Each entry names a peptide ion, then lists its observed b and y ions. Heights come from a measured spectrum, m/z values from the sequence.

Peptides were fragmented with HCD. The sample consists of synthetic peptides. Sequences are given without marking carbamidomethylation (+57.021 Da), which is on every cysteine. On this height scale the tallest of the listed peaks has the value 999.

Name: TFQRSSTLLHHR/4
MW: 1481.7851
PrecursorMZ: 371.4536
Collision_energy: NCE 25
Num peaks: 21
156.593 20 y2^2
175.119 150 y1
225.122 210 y3^2
249.123 40 b2
281.664 90 y4^2
312.178 230 y2
338.206 30 y5^2
354.177 10 b6^2
369.544 50 y9^3
388.730 20 y6^2
412.230 999 y10^3
432.246 20 y7^2
449.237 430 y3
461.253 909 y11^3
475.762 20 y8^2
553.812 10 y9^2
562.321 190 y4
617.842 20 y10^2
675.405 30 y5
707.347 70 b6
808.395 10 b7

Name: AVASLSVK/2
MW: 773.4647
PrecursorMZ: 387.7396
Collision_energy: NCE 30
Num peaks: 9
147.113 160 y1
171.113 320 b2
242.150 30 b3
246.181 120 y2
333.213 160 y3
446.297 60 y4
533.329 190 y5
604.366 999 y6
703.435 50 y7

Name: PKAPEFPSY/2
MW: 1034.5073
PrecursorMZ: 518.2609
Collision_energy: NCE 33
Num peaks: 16
182.081 699 y1
226.155 330 b2
269.113 340 y2
297.192 220 b3
335.682 80 b6^2
366.166 999 y3
384.208 150 b7^2
394.245 50 b4
427.724 70 b8^2
513.234 140 y4
523.287 130 b5
670.356 719 b6
767.409 30 b7
810.367 70 y7
854.441 160 b8
938.462 40 y8

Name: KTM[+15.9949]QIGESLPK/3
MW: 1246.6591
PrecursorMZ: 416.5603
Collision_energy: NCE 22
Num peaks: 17
147.113 40 y1
244.166 280 y2
253.126 70 b4^2
309.668 40 b5^2
315.676 10 y6^2
338.178 20 b6^2
357.250 30 y3
372.219 20 y7^2
377.185 60 b3
444.282 230 y4
505.244 490 b4
573.324 180 y5
618.328 80 b5
630.346 999 y6
675.349 50 b6
743.430 50 y7
804.392 20 b7

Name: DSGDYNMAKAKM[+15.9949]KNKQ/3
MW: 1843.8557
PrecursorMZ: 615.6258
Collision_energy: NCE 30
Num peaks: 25
147.076 100 y1
203.066 380 b2
260.088 90 b3
275.171 40 y2
375.115 130 b4
389.214 30 y3
396.723 20 y6^2
432.242 30 y7^2
496.289 40 y8^2
517.309 30 y4
531.808 80 y9^2
538.178 20 b5
597.328 120 y10^2
652.221 30 b6
654.350 340 y11^2
664.345 50 y5
728.832 10 b13^2
735.881 420 y12^2
793.395 240 y13^2
821.906 999 y14^2
849.901 50 b15^2
863.477 40 y7
865.422 60 y15^2
991.572 20 y8
1062.609 20 y9

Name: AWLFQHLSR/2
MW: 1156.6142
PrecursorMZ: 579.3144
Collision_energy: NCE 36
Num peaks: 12
175.119 250 y1
256.651 30 y4^2
258.124 999 b2
262.151 170 y2
371.208 110 b3
375.235 170 y3
394.214 120 y6^2
450.756 70 y7^2
512.294 430 y4
640.353 470 y5
787.421 989 y6
900.505 959 y7

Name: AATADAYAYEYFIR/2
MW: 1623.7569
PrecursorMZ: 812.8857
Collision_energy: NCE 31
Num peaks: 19
143.081 160 b2
175.119 190 y1
244.129 330 b3
288.203 90 y2
315.166 50 b4
430.193 170 b5
435.271 130 y3
501.230 100 b6
598.335 270 y4
664.294 50 b7
727.377 260 y5
735.331 20 b8
890.441 719 y6
961.478 999 y7
1124.541 869 y8
1195.578 440 y9
1310.605 569 y10
1381.642 210 y11
1482.690 60 y12